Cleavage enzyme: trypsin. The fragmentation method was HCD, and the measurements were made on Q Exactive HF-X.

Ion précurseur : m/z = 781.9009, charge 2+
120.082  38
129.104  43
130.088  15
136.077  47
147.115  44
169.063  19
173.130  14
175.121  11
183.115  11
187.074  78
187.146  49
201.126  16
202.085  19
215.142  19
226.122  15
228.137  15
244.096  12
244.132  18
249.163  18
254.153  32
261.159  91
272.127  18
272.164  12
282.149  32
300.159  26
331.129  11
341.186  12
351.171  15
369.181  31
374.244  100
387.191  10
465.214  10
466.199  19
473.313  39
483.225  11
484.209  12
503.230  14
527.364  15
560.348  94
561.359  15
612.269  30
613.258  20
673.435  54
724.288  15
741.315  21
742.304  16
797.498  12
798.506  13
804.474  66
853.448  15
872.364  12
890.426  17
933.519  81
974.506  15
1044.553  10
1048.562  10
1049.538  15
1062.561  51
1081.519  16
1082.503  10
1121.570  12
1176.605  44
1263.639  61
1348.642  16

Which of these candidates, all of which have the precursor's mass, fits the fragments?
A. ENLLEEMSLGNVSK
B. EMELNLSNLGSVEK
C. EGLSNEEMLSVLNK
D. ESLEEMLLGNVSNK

Option C: EGLSNEEMLSVLNK. b and y ions with a match: 2 for A, 1 for B, 14 for C and 2 for D.

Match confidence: confident
Identified fragments:
129.104 y1-H2O
130.088 y1-NH3
147.115 y1
169.063 b2-H2O
173.130 int(LS-CO)
183.115 int(LS-H2O)
187.074 b2
201.126 int(LS)
202.085 int(SN)
228.137 int(LN)
244.096 int(NE)
244.132 y2-NH3
261.159 y2
272.164 a3
282.149 b3-H2O
300.159 b3
331.129 int(SNE)
369.181 b4-H2O
374.244 y3
387.191 b4
473.313 y4
483.225 b5-H2O
484.209 b5-NH3
560.348 y5
612.269 b6-H2O
613.258 b6-NH3
673.435 y6
741.315 b7-H2O
742.304 b7-NH3
804.474 y7
872.364 b8-H2O
933.519 y8
1044.553 y9-H2O
1062.561 y9
1176.605 y10
1263.639 y11